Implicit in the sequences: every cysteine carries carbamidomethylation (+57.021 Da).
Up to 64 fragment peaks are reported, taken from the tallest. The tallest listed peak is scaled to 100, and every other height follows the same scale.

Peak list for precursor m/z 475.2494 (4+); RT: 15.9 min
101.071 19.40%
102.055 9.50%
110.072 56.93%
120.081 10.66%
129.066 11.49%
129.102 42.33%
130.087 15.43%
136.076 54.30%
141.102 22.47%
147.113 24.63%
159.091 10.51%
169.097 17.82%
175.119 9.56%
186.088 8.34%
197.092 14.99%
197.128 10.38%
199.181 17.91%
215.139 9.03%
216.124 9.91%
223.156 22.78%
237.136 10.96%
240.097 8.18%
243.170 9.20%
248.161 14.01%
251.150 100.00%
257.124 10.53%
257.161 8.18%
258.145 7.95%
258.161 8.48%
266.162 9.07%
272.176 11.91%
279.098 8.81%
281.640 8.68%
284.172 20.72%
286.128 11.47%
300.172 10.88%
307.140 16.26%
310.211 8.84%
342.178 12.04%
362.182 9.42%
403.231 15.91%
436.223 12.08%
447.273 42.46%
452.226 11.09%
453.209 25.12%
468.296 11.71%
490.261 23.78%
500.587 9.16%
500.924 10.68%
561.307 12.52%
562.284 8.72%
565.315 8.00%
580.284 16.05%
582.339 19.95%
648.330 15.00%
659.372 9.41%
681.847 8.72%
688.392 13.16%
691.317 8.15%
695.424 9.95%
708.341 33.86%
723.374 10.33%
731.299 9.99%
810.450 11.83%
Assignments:
y_1+ 147.113
y_4+ 403.231
y_5+ 490.261
y_6+ 561.307
y_7+ 648.330
y_14++ 681.847
y_15+++ 500.587
b_2+ 300.172
y_1-H2O+ 129.102
y_1-NH3+ 130.087
y_2-H2O+ 257.161
y_2-NH3+ 258.145
b_6-H2O+ 688.392
a_2+ 272.176
int GAQ 257.124
imm(Q) 101.071
imm(E) 102.055
imm(H) 110.072
imm(W) 159.091
y_15+++ 13C 500.924
Assignment: LWVHGLSKEQ(deam)ASASGAQK - probable, 85%
Modifications: deamidation on Q10 | Molecular formula: C83H132N24O27 | Calculated mass: 1896.9694 Da | Cleavages seen: 8 of 17 | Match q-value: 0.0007 | Protein match: Semenogelin-2 (SEMG2, Q02383) | Protein's organism: Homo sapiens | Observed mass: 1896.968 Da | Order not fixed by the main ion series: L1-W2, G5-A11, G15-Q17

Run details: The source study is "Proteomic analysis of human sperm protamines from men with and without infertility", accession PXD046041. Organism of origin: Homo sapiens. Conditions of this sample: material: sperm; extract: acid-extracted protamines, gel bands of protamine 1 and 2. The proteins were cleaved with trypsin. The experiment used Orbitrap Fusion Lumos as its mass spectrometer.